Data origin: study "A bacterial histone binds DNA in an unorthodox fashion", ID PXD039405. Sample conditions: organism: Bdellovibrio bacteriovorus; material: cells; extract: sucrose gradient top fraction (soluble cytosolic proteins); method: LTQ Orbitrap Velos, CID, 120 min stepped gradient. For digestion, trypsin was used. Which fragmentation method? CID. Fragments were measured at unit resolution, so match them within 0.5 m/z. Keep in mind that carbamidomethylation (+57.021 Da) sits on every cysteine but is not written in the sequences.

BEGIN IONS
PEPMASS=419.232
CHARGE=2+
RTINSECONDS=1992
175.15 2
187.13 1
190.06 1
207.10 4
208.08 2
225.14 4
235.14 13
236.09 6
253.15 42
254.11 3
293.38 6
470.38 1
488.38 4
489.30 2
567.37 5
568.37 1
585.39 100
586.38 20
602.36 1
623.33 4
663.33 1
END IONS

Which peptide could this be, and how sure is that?
  DHPTLVR | very high, 98%

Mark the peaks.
{"175.15": "y1", "488.38": "y4", "585.39": "y5", "293.38": "y5^2", "253.15": "b2", "663.33": "b6", "470.38": "y4-18", "567.37": "y5-18", "235.14": "b2-18", "225.14": "a2", "489.30": "y4 M+1", "586.38": "y5 M+1"}